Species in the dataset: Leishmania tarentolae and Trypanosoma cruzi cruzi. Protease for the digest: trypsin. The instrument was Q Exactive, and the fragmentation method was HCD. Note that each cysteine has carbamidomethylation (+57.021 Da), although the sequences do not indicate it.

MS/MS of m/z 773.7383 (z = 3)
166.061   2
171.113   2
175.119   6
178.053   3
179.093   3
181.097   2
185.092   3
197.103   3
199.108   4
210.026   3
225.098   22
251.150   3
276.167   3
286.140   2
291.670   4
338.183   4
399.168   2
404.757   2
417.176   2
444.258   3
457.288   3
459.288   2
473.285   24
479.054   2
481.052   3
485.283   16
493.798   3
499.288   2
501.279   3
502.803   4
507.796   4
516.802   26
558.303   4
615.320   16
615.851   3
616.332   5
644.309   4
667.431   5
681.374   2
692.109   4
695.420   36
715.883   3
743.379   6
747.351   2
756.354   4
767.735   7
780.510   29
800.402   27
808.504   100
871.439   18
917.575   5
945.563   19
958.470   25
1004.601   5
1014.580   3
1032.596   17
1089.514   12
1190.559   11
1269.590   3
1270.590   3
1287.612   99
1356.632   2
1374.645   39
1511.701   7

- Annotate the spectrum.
  175.119,y1 +R
276.167,y2 +T
444.258,y4 +PA
501.279,y5 +G
558.303,y6 +G
615.320,y7 +G
743.379,y8 +Q
800.402,y9 +G
871.439,y10 +A
958.470,y11 +S
1089.514,y12 +M
1190.559,y13 +T
1287.612,y14 +P
644.309,y14 2+
1374.645,y15 +S
1511.701,y16 +H
756.354,y16 2+
485.283,b5
291.670,b6 2+ +P
695.420,b7 +L
808.504,b8 +I
404.757,b8 2+
945.563,b9 +H
473.285,b9 2+
1032.596,b10 +S
516.802,b10 2+
615.851,b12 2+ +PT
681.374,b13 2+ +M
1269.590,y14-H2O
1270.590,y14-NH3
1356.632,y15-H2O
747.351,y16-H2O 2+
197.103,b2-NH3
1014.580,b10-H2O
507.796,b10-H2O 2+
715.883,b14-H2O 2+
457.288,a5
780.510,a8
1004.601,a10
767.735,precursor-H2O 3+
171.113,internal-PT-CO
181.097,internal-PT-H2O
185.092,internal-SP
199.108,internal-PT
225.098,internal-HS
251.150,internal-IH
286.140,internal-SPT
338.183,internal-IHS

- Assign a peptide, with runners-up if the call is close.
  #1 RGATVPLIHSPTMSAGQGGGPATR: near certain, 99%

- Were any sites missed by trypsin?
  missed=1; after R1.

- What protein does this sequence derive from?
  Uncharacterized protein (LtaPh_1503300, A0A640KHI2, Leishmania tarentolae), residues 37 to 60.